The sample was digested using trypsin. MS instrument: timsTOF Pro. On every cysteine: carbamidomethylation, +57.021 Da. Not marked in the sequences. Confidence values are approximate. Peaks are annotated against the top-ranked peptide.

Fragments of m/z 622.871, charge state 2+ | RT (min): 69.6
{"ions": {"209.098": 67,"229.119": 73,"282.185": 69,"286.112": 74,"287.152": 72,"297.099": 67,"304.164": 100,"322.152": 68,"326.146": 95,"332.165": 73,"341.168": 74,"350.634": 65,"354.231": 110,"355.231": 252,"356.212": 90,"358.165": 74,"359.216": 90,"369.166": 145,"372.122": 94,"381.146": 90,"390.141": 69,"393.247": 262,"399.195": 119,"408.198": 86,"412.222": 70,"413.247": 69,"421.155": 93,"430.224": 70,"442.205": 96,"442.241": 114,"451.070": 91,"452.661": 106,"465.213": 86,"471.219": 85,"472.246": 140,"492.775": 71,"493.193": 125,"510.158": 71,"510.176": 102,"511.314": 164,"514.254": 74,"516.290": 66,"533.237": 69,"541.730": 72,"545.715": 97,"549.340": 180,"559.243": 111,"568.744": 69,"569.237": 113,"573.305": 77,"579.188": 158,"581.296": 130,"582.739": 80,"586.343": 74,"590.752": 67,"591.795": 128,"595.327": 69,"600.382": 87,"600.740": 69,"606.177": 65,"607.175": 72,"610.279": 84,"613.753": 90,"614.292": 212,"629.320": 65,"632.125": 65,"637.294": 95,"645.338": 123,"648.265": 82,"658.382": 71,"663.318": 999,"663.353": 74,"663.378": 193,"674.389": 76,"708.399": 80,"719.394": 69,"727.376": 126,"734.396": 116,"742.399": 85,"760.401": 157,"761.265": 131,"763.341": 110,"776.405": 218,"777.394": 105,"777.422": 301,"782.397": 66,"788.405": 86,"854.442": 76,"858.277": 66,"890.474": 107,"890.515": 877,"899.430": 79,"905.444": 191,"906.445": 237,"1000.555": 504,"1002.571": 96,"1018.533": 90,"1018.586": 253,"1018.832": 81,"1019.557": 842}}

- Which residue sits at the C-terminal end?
  Lysine, symbol K.

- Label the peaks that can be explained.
  393.247	y3
549.340	y5
663.378	y6
777.422	y7
890.515	y8
355.231	b3
760.401	y7-NH3

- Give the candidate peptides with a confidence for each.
  LIQINNGVFVK
ID confidence: 99%
Probably mixed in: LDIELPNNYR, 2+, precursor 623.82. Ions: b2 229.119, y5 663.318, y6 776.405, y7 905.444, y8 1018.533